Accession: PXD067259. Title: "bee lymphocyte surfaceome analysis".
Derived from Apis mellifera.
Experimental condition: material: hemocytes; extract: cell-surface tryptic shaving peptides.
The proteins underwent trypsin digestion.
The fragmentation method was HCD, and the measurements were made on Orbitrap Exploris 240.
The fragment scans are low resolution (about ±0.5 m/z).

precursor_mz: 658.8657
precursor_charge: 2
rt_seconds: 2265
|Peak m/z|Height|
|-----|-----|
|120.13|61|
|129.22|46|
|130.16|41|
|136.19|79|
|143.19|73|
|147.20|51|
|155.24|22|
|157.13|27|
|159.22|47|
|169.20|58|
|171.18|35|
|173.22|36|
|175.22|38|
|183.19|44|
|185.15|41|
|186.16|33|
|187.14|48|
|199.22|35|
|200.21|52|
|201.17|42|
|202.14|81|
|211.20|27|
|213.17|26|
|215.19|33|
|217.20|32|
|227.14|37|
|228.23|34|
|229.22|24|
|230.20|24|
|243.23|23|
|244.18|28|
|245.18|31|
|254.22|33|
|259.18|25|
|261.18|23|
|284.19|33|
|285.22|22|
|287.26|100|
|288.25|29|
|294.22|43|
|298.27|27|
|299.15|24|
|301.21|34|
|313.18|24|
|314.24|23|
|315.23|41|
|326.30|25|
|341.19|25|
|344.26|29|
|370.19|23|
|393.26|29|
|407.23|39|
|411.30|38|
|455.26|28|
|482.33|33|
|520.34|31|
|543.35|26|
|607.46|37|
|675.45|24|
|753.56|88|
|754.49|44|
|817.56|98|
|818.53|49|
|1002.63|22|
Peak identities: 817.56 (y_7); 202.14 (b_3); 147.20 (y_1); 818.53 (y_7 M+1); 294.22 (y_2); 315.23 (b_4); 407.23 (y_3); 607.46 (y_5); 482.33 (b_6-H2O); 520.34 (y_4); 344.26 (a_5); 1002.63 (y_9)
Shortlist: {"SGGIGQPLSLLM(+15.99)K": "firm"}
Chemical formula: C57H101N15O18S; Monoisotopic mass: 1315.7170 Da; Intensity explained: 22%; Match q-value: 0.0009; From protein: Malate dehydrogenase (408950, A0A7M7R6T1); Location: 36-48; Species: Apis mellifera; Neutral mass: 1315.717 Da; Cleavage: one end was not made by the enzyme; Stretches of unproven order: S1-G3, G5-Q6, P7-L8